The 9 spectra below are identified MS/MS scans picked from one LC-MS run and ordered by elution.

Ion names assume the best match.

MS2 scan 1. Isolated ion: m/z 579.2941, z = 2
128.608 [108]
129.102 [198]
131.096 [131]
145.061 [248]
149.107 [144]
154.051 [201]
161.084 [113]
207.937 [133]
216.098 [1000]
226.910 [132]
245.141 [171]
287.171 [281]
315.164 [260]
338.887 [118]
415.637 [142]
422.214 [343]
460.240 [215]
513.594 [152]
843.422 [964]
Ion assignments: y4 460.24, y9 843.42, y9++ 422.21, b2 +SG 145.06, b3 +A 216.10, b4 +V 315.16, y1-H2O 129.10, a4 287.17
Possible identities:
1) SGAVPAGSAPSEK (confidence 90%)
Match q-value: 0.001
Source protein: Adenylyl cyclase-associated protein (LOC112281372, A9T3S4)

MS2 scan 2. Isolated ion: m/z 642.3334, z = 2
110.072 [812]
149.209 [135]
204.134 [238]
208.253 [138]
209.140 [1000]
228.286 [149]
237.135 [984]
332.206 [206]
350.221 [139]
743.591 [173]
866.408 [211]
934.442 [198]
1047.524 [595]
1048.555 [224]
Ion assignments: y2 +GK 204.13, y9 934.44, y10 +I 1047.52, b2 +HV 237.14, b3 +I 350.22, b8 866.41, b3-H2O 332.21, a2 209.14, H immonium 110.07
Possible identities:
1) HVIGESNETIGK (confidence 90%)
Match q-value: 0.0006
Source protein: Triosephosphate isomerase (PHYPA_003771, A9RB04)

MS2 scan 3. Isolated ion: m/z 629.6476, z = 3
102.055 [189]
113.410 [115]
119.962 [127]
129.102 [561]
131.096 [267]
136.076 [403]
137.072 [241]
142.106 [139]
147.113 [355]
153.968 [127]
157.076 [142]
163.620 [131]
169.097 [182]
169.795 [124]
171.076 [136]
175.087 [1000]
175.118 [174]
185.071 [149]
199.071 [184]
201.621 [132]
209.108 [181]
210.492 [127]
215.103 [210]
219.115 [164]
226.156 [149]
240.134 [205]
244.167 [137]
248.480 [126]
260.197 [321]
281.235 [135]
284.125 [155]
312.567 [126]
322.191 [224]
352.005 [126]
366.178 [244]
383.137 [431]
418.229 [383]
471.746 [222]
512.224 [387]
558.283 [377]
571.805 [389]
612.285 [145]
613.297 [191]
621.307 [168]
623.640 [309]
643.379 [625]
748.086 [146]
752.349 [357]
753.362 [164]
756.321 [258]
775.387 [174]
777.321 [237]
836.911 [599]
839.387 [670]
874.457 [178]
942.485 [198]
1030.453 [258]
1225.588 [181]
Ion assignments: y1 +K 147.11, y4 +PSS 418.23, y6 +PK 643.38, y6++ 322.19, y9 +PSD 942.49, y9++ 471.75, y12 +PGE 1225.59, y12++ 613.30, y17++ 836.91, y17+++ 558.28, b2 +[+42.0106]-AT 215.10, y1-H2O 129.10, precursor-H2O+++ 623.64, internal PAA 240.13, internal PGE 284.13, E immonium 102.06
Possible identities:
1) [+42.0106]-ATPAAAHPGEPSDPKPSSK (confidence 90%)
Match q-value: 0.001
Source protein: Uncharacterized protein (LOC112279895, A9TRB0)

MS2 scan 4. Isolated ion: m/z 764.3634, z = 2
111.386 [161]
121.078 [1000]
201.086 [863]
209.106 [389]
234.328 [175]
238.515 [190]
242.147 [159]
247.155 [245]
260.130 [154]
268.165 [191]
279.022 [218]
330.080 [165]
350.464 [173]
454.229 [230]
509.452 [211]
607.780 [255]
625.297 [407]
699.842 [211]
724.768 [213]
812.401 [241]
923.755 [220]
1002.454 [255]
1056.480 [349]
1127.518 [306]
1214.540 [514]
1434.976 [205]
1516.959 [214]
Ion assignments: y9 1056.48, y10 +A 1127.52, y11 +S 1214.54, y11++ 607.78, y13++ +AI 699.84, b2 +EA 201.09, b5-H2O 454.23
Possible identities:
1) EAISAATSDYDKEK (confidence 90%)
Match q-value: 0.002
Source protein: Uncharacterized protein (LOC112277874, A9T1C2)

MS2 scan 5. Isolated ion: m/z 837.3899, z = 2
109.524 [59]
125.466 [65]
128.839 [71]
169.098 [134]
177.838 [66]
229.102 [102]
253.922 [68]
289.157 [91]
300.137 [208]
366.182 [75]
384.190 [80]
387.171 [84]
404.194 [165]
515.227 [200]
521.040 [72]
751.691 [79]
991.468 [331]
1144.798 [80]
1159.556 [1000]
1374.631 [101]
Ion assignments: y2 +NR 289.16, y8++ 404.19, y10 +PS 991.47, y12 +PA 1159.56, y14 +SQ 1374.63, b2 +MP 229.10, b3 +A 300.14, b4 +S 387.17, b5 +Q 515.23, internal PA 169.10, internal PASQ 384.19
Possible identities:
1) MPASQPAPSSGYGPGNR (confidence 90%)
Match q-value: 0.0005
Source protein: Reticulon-like protein (LOC112289448, A0A2K1JPG2)

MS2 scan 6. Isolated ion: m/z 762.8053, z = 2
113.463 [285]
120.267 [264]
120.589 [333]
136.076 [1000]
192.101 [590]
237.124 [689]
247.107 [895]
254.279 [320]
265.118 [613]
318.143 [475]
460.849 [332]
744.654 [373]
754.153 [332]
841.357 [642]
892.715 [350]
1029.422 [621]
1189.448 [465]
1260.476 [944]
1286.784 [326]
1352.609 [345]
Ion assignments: y7 841.36, y9 +GM 1029.42, y10 +C[+57.0215] 1189.45, y11 +A 1260.48, b2 +YT 265.12, b2-H2O 247.11, b3-H2O 318.14, a2 237.12, Y immonium 136.08
Possible identities:
1) YTAC[+57.0215]GMSEEDAYK (confidence 90%)
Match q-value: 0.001
Source protein: Ketol-acid reductoisomerase, chloroplastic (LOC112274346, A0A2K1ISS6)

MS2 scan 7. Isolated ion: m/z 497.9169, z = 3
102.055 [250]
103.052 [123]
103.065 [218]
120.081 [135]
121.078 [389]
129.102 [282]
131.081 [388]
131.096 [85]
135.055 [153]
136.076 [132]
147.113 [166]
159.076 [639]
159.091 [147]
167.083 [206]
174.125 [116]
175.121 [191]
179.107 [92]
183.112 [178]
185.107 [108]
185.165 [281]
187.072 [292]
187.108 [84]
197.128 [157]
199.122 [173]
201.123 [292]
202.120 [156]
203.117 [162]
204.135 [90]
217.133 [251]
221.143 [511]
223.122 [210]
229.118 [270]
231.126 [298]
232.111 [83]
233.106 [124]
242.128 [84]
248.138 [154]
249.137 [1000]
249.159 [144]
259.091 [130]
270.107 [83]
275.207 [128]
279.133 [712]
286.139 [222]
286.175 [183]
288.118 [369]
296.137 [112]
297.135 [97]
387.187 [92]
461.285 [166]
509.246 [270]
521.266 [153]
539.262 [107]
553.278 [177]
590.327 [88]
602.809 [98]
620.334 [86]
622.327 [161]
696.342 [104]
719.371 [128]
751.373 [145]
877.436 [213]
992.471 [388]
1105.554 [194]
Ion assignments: y1 +K 147.11, y2 +K 275.21, y3 +W 461.29, y4 +E 590.33, y5 +E 719.37, y7 +SA 877.44, y8 +D 992.47, y9 +I 1105.55, y9++ 553.28, y10++ +V 602.81, b2 +TG 159.08, b3 +E 288.12, b4 +V 387.19, y1-H2O 129.10, b3-H2O 270.11, a2 131.08, internal GEV 286.14, E immonium 102.06, W immonium 159.09
Possible identities:
1) TGEVIDSAEEWKK (confidence 99%)
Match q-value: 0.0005

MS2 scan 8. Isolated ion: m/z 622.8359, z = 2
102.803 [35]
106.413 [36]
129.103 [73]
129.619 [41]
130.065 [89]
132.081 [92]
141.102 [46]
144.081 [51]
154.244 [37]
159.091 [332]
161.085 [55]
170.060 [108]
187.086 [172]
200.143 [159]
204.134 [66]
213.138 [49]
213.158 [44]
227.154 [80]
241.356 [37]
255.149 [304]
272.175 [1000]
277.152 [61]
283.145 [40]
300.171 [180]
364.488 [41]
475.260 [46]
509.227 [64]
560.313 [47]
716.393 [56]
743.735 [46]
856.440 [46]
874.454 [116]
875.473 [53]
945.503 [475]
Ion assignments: y2 +GK 204.13, y5 +ENI 560.31, y7 +GV 716.39, y9 +GT 874.45, y10 +A 945.50, b2 +WI 300.17, y1-H2O 129.10, y9-H2O 856.44, a2 272.18, W immonium 159.09
Possible identities:
1) WIAGTGVENIGK (confidence 90%)
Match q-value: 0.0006
Source protein: Ribulose bisphosphate carboxylase/oxygenase activase, chloroplastic (LOC112286590, A9TBP0)

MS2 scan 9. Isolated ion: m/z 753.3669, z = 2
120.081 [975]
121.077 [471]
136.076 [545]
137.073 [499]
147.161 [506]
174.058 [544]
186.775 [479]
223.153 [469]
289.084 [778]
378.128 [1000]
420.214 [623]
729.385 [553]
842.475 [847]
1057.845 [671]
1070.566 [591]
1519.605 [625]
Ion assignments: y6 729.39, y7 +I 842.48, b1 +[+42.0106]-M 174.06, b2 +D 289.08, internal DFD 378.13, F immonium 120.08
Possible identities:
1) [+42.0106]-MDFDIIDDVKPR (confidence 90%)
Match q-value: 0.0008

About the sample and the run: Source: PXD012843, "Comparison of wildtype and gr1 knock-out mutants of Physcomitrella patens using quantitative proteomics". The material is from Physcomitrium patens. The study asks how loss of the plastid/mitochondrial glutathione reductase GR1 affects the moss proteome and redox balance. Wild-type background (redox sensor line) and gr1 knockout protonema were metabolically labelled with 15N and mixed, under low light or after 1 h of high light, with one label swap per light condition. Experimental condition: material: protonema; treatment: low light; mixed genotypes: wild type background (plastid roGFP2 sensor line) and gr1 knockout. Protein cleavage by trypsin. Instrument used: Q Exactive. Fragmentation used: HCD.